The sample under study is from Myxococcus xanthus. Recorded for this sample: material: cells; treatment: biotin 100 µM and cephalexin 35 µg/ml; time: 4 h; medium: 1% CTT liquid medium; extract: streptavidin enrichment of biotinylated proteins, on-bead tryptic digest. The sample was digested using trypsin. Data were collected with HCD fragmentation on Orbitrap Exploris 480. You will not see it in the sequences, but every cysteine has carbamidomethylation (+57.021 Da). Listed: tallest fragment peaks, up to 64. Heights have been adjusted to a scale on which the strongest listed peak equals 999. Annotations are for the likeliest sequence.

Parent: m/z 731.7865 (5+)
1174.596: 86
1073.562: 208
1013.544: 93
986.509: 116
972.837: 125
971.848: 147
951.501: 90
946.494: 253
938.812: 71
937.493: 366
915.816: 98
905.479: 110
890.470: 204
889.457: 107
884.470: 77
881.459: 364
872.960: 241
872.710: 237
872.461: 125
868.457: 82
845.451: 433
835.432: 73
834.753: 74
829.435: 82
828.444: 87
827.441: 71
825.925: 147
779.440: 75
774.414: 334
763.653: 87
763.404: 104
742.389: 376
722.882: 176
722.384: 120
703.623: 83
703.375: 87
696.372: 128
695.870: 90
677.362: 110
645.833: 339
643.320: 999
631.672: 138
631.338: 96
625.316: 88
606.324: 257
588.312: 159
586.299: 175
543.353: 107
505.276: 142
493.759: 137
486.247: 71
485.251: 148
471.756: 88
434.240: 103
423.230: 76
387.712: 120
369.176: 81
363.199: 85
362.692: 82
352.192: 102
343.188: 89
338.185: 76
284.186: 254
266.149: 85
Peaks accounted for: 338.185 is y2 +YR | 485.251 is y3 +F | 586.299 is y4 +T | 643.320 is y5 +G | 742.389 is y6 +V | 889.457 is y7 +F | 986.509 is y8 +P | 493.759 is y8 2+ | 1174.596 is y10 +TS | 881.459 is y24 3+ | 937.493 is y26 3+ +PA | 266.149 is b3 +APP | 363.199 is b4 +P | 434.240 is b5 +A | 505.276 is b6 +A | 606.324 is b7 +T | 703.375 is b8 +P | 774.414 is b9 +A | 845.451 is b10 +A | 1013.544 is b12 +PA | 890.470 is b28 3+ | 971.848 is b30 3+ +PF | 362.692 is y6-H2O 2+ | 588.312 is b7-H2O | 827.441 is b10-H2O | 369.176 is PAAE internal
Sequences that fit:
1. APPPAATPAAPAPAAEKPVEKPGHQVTSPFVGTFYR (confidence 0.95)
Molecular formula: C169H256N44O47 | Calculated monoisotopic mass: 3653.8995 Da | Mass error: -0.9 ppm | Matched intensity: 53% | Bond coverage: 17 of 35 | Species: Myxococcus xanthus | Residues the ladder does not order: A1-P3, P11-A12, P13-V26, T27-S28, Y35-R36